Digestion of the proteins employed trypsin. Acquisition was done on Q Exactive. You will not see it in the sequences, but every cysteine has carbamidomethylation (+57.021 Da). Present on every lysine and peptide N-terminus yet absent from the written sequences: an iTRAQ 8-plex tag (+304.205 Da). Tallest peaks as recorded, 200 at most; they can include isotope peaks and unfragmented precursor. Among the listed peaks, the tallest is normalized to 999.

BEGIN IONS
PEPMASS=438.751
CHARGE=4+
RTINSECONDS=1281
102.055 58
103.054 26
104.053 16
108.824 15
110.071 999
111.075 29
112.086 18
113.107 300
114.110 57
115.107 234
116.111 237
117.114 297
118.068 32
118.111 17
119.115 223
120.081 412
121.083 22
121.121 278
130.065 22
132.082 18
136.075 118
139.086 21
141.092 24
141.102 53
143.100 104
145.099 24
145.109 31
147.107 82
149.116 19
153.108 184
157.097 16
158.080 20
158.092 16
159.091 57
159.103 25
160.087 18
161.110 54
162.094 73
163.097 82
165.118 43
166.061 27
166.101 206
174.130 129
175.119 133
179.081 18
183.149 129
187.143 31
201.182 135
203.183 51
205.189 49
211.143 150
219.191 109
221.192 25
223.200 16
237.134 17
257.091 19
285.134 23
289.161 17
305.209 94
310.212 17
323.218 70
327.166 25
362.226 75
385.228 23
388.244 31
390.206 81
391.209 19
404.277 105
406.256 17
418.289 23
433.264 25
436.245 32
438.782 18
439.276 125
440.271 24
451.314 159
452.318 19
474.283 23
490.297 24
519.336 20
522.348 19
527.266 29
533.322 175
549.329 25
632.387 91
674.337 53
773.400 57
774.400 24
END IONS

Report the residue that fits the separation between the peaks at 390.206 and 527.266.
Gap: 137.060 | Match: histidine (H) | Residue mass: 137.059

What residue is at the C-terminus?
That is arginine (R).

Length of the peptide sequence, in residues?
The peptide is 12 residues long.

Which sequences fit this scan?
VEVHPLVFHTNR (almost certain, 99%)

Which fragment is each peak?
175.119 is y1, 289.161 is y2, 390.206 is y3, 527.266 is y4, 674.337 is y5, 773.400 is y6, 404.277 is b1, 533.322 is b2, 632.387 is b3, 385.228 is b4++, 490.297 is b6++, 158.092 is y1-NH3, 310.212 is internal-PLV, 102.055 is E immonium, 110.071 is H immonium, 112.086 is R-NH3 immonium, 305.209 is whole tag, 113.107 is tag reporter, 114.110 is tag reporter, 115.107 is tag reporter, 116.111 is tag reporter, 117.114 is tag reporter, 118.111 is tag reporter, 119.115 is tag reporter, 121.121 is tag reporter, 111.075 is H immonium M+1, 391.209 is y3 M+1, 774.400 is y6 M+1

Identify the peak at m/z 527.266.
Assignment for m/z 527.266: y4, i.e. the last 4 residues (HTNR), charge 1+.